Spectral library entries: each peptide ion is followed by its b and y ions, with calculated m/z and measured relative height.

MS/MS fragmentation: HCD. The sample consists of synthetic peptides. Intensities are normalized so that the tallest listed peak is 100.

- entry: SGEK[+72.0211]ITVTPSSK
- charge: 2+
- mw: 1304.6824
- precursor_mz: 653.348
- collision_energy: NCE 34
peak_mz	Int.	ion
145.061	9	b2
147.113	12	y1
234.145	12	y2
274.103	14	b3
321.177	8	y3
360.200	1	y7^2+
418.230	100	y4
474.219	46	b4
516.800	3	y9^2+
519.277	42	y5
580.296	1	b11^2+
587.304	12	b5
618.346	14	y6
688.351	2	b6
719.393	89	y7
832.477	59	y8
1032.594	13	y9
1161.636	1	y10

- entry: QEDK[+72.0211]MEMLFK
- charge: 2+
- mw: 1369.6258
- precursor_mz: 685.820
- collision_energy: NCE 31
peak_mz	Int.	ion
147.113	100	y1
258.108	20	b2
294.181	67	y2
334.178	9	y5^2+
407.265	26	y3
499.756	2	y7^2+
538.306	15	y4
573.251	14	b4
612.767	1	b9^2+
621.791	7	y9^2+
667.348	73	y5
704.292	1	b5
798.389	43	y6
998.505	19	y7
1077.459	1	b8

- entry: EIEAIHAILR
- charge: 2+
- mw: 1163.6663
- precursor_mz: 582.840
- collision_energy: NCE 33
peak_mz	Int.	ion
175.119	54	y1
243.134	21	b2
288.203	13	y2
305.195	33	y5^2+
361.737	10	y6^2+
372.177	14	b3
397.256	8	y7^2+
401.287	11	y3
443.214	13	b4
461.777	19	y8^2+
472.324	41	y4
518.319	8	y9^2+
609.383	100	y5
722.467	38	y6
764.394	7	b7
793.504	39	y7
877.478	5	b8
922.547	77	y8

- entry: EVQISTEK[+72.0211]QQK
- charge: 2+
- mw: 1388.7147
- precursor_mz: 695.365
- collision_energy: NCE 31
peak_mz	Int.	ion
147.113	30	y1
229.118	11	b2
275.171	7	y2
357.177	43	b3
366.698	1	y5^2+
403.230	12	y3
417.222	1	y6^2+
460.738	4	y7^2+
470.261	9	b4
557.293	1	b5
558.283	2	b9^2+
581.309	1	y9^2+
603.346	14	y4
658.341	7	b6
732.389	13	y5
787.383	1	b7
833.436	30	y6
920.468	100	y7
1033.552	36	y8
1161.611	10	y9
1243.616	1	b10

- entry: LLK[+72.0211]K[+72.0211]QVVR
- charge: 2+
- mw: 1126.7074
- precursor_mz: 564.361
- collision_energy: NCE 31
peak_mz	Int.	ion
175.119	100	y1
227.175	15	b2
274.187	12	y2
314.207	4	b4^2+
351.219	2	y5^2+
373.256	7	y3
427.292	14	b3
451.277	41	y6^2+
501.314	22	y4
507.819	17	y7^2+
627.408	1	b4
701.430	61	y5
755.466	1	b5
854.535	1	b6
901.547	73	y6
1014.631	10	y7

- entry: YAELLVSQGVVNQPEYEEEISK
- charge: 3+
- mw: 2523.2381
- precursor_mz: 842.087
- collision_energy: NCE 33
peak_mz	Int.	ion
147.113	14	y1
234.145	11	y2
235.108	35	b2
347.229	8	y3
364.150	35	b3
476.271	6	y4
477.234	39	b4
562.261	14	y9^2+
590.318	19	b5
605.314	8	y5
689.387	11	b6
734.357	9	y6
776.419	3	b7
897.420	19	y7
918.437	3	y16^2+
961.499	16	b9
1026.463	11	y8
1060.567	4	b10
1123.515	100	y9
1251.574	5	y10
1273.679	2	b12
1365.617	15	y11
1464.685	9	y12
1620.775	3	y14

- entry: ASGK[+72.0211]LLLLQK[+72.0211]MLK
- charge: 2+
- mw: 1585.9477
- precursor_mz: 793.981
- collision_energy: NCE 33
peak_mz	Int.	ion
147.113	98	y1
159.076	27	b2
216.098	16	b3
260.197	47	y2
391.237	36	y3
416.214	72	b4
529.298	30	b5
591.353	50	y4
642.382	19	b6
832.496	88	y6
945.580	100	y7
1058.664	90	y8
1171.748	42	y9

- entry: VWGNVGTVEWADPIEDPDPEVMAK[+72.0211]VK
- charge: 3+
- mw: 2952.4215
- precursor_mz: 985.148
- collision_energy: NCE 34
peak_mz	Int.	ion
147.113	17	y1
246.181	7	y2
286.155	11	b2
343.176	5	b3
446.297	20	y3
457.219	23	b4
487.273	32	y8^2+
517.334	24	y4
556.288	14	b5
593.313	10	y10^2+
648.375	29	y5
714.357	5	b7
747.443	20	y6
813.425	6	b8
820.416	6	y14^2+
876.486	11	y7
942.468	16	b9
973.539	100	y8
1088.566	13	y9
1128.547	6	b10
1185.618	66	y10
1199.578	5	y21^2+
1199.584	5	b11
1300.645	21	y11
1314.611	9	b12
1411.664	8	b13
1429.688	16	y12
1639.825	9	y14

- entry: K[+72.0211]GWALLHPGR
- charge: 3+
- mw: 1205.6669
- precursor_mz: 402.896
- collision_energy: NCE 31
peak_mz	Int.	ion
175.119	44	y1
232.140	18	y2
233.630	17	y4^2+
258.145	26	b2
290.172	5	y5^2+
329.193	100	y3
346.714	5	y6^2+
382.232	24	y7^2+
439.748	1	b7^2+
444.224	5	b3
466.252	41	y4
475.272	8	y8^2+
488.274	1	b8^2+
503.783	26	y9^2+
515.261	8	b4
579.336	21	y5
628.345	9	b5
692.420	13	y6
741.429	2	b6
763.457	15	y7

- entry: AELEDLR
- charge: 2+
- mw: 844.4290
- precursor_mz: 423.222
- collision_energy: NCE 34
peak_mz	Int.	ion
175.119	35	y1
201.087	28	b2
288.203	100	y2
314.171	1	b3
323.182	1	y5^2+
403.230	17	y3
532.273	28	y4
645.357	58	y5
774.399	6	y6

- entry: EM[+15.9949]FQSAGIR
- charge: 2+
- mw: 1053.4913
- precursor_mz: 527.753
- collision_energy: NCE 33
peak_mz	Int.	ion
175.119	22	y1
277.085	17	b2
288.203	4	y2
345.224	23	y3
389.714	1	y7^2+
416.262	27	y4
424.154	1	b3
463.232	1	y8^2+
503.294	98	y5
631.352	52	y6
778.421	100	y7
925.456	1	y8

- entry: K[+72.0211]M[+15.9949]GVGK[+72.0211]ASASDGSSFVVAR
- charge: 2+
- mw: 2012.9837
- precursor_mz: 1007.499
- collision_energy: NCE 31
peak_mz	Int.	ion
175.119	52	y1
246.156	47	y2
345.224	44	y3
348.159	100	b2
405.180	41	b3
444.293	20	y4
504.249	98	b4
539.266	2	b10^2+
561.270	49	b5
591.361	11	y5
625.290	11	b12^2+
627.310	7	y13^2+
678.393	15	y6
755.878	2	y15^2+
761.386	48	b6
765.425	10	y7
805.413	9	y16^2+
822.447	66	y8
832.423	23	b7
833.923	8	y17^2+
907.441	17	y18^2+
919.455	18	b8
937.474	17	y9
990.492	79	b9
1024.506	68	y10
1095.543	46	y11
1182.575	85	y12
1192.551	2	b11
1253.612	93	y13
1453.728	13	y14
1510.750	82	y15
1570.705	2	b15
1609.818	7	y16
1666.839	31	y17